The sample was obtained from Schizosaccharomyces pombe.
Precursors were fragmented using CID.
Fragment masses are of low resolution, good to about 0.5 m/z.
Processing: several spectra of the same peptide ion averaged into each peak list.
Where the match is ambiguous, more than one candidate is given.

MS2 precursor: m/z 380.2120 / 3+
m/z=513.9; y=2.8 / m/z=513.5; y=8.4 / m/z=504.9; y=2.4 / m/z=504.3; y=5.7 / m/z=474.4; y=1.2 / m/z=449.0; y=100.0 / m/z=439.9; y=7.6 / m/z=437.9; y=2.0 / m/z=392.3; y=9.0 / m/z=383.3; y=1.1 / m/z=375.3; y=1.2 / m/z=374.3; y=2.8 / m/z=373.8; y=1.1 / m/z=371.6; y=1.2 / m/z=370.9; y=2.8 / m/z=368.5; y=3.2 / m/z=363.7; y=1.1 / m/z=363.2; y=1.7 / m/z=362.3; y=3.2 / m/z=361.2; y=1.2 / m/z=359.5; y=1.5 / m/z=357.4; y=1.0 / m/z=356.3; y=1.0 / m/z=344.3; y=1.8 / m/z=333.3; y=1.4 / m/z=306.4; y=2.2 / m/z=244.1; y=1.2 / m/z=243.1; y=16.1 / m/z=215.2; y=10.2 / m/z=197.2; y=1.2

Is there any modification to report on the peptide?
None.

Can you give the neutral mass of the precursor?
It comes to 1137.614 Da, via (m/z − 1.00728) × 3.

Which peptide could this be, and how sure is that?
LELGDHVTVR (99%)

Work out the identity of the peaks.
306.4,y5^2
392.3,y7^2
449.0,y8^2
513.5,y9^2
243.1,b2
439.9,y8-H2O^2
504.3,y9-H2O^2
215.2,a2

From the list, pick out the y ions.
y5, y7, y8 and y9.

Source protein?
Oxysterol-binding protein homolog C23B6.01c (SPCC23B6.01c, Q9UUA1), residues 209 to 218.